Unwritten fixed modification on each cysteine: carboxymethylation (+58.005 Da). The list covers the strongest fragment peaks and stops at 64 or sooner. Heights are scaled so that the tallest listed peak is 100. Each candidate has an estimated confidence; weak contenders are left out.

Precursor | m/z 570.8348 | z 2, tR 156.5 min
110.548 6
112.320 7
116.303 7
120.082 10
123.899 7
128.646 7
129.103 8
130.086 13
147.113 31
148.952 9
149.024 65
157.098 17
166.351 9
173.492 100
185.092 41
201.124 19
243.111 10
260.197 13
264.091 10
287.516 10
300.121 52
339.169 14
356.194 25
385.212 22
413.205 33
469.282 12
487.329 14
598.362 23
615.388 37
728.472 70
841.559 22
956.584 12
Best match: (+27.99)-GVDLLQNLIK, 85%
Elemental formula: C51H89N13O16; Error: +0.0 ppm; Matched intensity: 62%; Bonds covered: 7 of 9; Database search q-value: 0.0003; Measured neutral mass: 1139.655 Da; Residues whose order the peaks leave open: G1-V2, N7-L8
Peak identities: 129.103 [y1-H2O]; 130.086 [y1-NH3]; 147.113 [y1]; 157.098 [a2]; 185.092 [b2]; 243.111 [int(QN)]; 260.197 [y2]; 300.121 [b3]; 356.194 [int(LQN)]; 385.212 [a4]; 413.205 [b4]; 469.282 [int(LLQN)]; 487.329 [y4]; 598.362 [y5-NH3]; 615.388 [y5]; 728.472 [y6]; 841.559 [y7]; 956.584 [y8]

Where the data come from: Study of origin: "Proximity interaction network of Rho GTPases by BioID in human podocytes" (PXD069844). Organism(s): Homo sapiens. The sample: material: immortalized podocytes, streptavidin pulldown; treatment: BioID bait Rac1; genotype: wild type. The peptides come from proteins digested with trypsin. The mass spectrometer was Orbitrap Fusion.